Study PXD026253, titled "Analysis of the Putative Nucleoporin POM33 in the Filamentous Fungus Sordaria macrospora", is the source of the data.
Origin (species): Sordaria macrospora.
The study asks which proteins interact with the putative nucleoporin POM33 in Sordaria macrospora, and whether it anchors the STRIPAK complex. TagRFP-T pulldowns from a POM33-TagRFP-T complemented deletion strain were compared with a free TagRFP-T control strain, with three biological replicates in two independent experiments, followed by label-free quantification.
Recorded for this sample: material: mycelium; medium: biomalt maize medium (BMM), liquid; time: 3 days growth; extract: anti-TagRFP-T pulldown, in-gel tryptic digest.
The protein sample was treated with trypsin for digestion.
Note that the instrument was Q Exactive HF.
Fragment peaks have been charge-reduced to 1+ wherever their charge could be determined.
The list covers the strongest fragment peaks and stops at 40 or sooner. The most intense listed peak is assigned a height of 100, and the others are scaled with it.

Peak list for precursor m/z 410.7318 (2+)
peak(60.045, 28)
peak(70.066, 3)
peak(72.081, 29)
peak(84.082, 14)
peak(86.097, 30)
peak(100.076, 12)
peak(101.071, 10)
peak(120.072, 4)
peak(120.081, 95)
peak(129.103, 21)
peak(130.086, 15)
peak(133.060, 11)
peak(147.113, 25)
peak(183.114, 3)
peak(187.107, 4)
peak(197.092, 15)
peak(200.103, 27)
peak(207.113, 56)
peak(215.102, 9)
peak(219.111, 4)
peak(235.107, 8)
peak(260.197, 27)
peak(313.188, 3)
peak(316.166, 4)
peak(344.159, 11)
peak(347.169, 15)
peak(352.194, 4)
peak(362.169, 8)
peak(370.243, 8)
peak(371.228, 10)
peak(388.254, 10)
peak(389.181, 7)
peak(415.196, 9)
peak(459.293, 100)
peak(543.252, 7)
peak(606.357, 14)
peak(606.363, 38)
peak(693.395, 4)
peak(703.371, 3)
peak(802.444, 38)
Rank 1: DVFAQLK
Match confidence: 45%
Other possibilities: DFVAQLK - 30%
Marked peaks, assuming the first:
72.081 → imm V
84.082 → imm K-NH3
86.097 → imm L/I
101.071 → imm Q
120.081 → imm F
129.103 → y1-H2O
130.086 → y1-NH3
147.113 → y1
187.107 → a2
197.092 → b2-H2O
200.103 → internal-AQ
215.102 → b2
219.111 → internal-FA
260.197 → y2
313.188 → internal-AQL
344.159 → b3-H2O
347.169 → internal-FAQ
362.169 → b3
370.243 → y3-H2O
371.228 → y3-NH3
388.254 → y3
415.196 → b4-H2O
459.293 → y4
543.252 → b5-H2O
606.363 → y5